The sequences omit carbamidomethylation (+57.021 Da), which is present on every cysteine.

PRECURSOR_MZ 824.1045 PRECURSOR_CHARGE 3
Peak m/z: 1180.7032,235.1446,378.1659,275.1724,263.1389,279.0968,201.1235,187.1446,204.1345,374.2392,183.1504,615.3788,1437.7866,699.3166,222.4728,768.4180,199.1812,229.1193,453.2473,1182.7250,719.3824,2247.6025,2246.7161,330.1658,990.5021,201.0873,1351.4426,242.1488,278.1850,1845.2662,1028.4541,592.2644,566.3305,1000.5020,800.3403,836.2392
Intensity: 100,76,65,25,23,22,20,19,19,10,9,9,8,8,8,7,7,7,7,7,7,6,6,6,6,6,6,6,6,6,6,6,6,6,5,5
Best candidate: VYDLTDFLDAHPGGAAVLLQVAGK
Assignment confidence: highly likely
Lower-ranked matches: none
Mods: none; Molecular formula: C113H176N28O34; Neutral mass: 2469.292 Da; Stretches of unproven order: V1-Y2, L4-H11, P12-L18, L19-Q20, G23-K24
Fragment ions:
m/z 1180.70: y13
m/z 235.14: a2
m/z 378.17: b3
m/z 275.17: y3
m/z 263.14: b2
m/z 279.10: internal YD
m/z 201.12: internal DL-CO
m/z 204.13: y2
m/z 374.24: y4
m/z 615.38: y6
m/z 229.12: internal DL
m/z 453.25: internal PGGAAV
m/z 330.17: internal DLT
m/z 242.15: internal LQ

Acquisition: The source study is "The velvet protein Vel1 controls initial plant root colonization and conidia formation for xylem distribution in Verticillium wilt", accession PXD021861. The sample was taken from Verticillium dahliae JR2. Recorded for this sample: strain: JR2; material: mycelium; medium: potato dextrose medium; time: 72 h growth; extract: GFP-Trap affinity pull-down. Cleaved with trypsin. MS used: Q Exactive HF. Processing: isotope clusters collapsed and converted to charge 1; other peaks left as measured.